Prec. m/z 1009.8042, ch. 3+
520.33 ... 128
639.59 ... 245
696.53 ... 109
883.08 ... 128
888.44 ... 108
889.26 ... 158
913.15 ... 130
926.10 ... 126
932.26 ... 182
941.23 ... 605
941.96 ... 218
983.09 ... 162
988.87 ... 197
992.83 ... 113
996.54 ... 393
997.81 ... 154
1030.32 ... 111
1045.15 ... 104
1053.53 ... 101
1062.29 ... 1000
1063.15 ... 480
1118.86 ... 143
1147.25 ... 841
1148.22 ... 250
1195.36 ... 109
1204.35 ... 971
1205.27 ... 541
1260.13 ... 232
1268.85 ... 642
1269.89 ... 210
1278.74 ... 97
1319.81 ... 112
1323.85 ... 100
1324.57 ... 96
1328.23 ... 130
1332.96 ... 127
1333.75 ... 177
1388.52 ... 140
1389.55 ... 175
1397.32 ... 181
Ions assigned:
| m/z | ion |
|---|---|
| 520.33 | y4 |
| 639.59 | y11^2 |
| 888.44 | b8-NH3 |
| 941.23 | y17^2 |
| 1062.29 | y19^2 |
| 1118.86 | y20^2 |
| 1147.25 | y21^2 |
| 1204.35 | y22^2 or b11 |
| 1268.85 | y23^2 |
| 1323.85 | y24-H2O^2 |
| 1328.23 | b24^2 |
| 1332.96 | y24^2 |
| 1397.32 | y25^2 |
Putative peptide: YAEQENGINQGSAQM[Oxidation]LSENGELKFPEK
Reliability: 0.90
Close rivals: none
PTMs: oxidation on M15; Elemental formula: C128H199N35O48S; Monoisotopic mass: 3026.3927 Da; Explained intensity: 51%; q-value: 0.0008; From protein: Ataxin-1 (ATXN1, P54253); Location: 723-749; Organism: Homo sapiens; Precursor neutral mass: 3026.391 Da; Residues the ladder does not order: Y1-A2, E5-N6, N9-Q10, G11-L16, S17-K23, P25-K27

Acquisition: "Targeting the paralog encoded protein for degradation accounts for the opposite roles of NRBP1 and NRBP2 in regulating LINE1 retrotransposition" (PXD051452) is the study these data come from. In terms of species, the sample is from Homo sapiens. Conditions of this sample: strain: MCF-7; material: cells; extract: immunoprecipitate, in-gel trypsin digest. Digestion of the proteins employed trypsin. MS2 resolution: low (0.5 m/z tolerance).